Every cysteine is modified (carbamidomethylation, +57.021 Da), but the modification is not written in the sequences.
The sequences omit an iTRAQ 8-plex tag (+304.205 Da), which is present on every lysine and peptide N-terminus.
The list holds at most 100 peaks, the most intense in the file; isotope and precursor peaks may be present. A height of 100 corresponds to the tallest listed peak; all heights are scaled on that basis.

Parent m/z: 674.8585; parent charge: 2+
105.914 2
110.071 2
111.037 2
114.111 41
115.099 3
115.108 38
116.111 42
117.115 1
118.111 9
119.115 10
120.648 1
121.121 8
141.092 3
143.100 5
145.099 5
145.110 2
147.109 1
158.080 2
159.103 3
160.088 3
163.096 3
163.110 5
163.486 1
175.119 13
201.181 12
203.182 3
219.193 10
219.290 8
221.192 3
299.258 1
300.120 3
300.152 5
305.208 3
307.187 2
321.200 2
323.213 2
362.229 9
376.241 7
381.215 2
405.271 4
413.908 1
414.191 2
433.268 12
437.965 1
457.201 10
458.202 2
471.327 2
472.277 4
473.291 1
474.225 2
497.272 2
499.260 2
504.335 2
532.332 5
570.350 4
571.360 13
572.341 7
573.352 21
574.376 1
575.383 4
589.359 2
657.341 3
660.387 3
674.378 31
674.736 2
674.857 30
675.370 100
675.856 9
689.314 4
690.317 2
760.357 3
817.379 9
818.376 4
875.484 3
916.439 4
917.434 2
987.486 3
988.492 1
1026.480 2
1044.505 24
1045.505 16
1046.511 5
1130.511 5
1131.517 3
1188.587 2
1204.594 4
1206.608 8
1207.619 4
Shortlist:
  GAVGAAGSP[+15.9949]GER | 70%
Assignments: y1 +R = 175.119, y4 +P[+15.9949]GE = 474.225, y7 +AGS = 689.314, y8 +A = 760.357, y9 +G = 817.379, y10 +V = 916.439, y11 +A = 987.486, b1 +G = 362.229, b2 +A = 433.268, b3 +V = 532.332, b4 +G = 589.359, b5 +A = 660.387, b8 +AGS = 875.484, y4-NH3 = 457.201, b4-H2O = 571.360, a2 = 405.271, a3 = 504.335, p^2 = 674.857, cleaved tag = 305.208, reporter = 114.111, reporter = 115.108, reporter = 116.111, reporter = 117.115, reporter = 118.111, reporter = 119.115, reporter = 121.121, y4-NH3 13C = 458.202, y7 13C = 690.317, y9 13C = 818.376, y11 13C = 988.492

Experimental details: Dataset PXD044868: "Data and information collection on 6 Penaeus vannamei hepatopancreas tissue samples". Taxonomy: Penaeus vannamei. The digesting enzyme was trypsin. Source instrument: Q Exactive HF.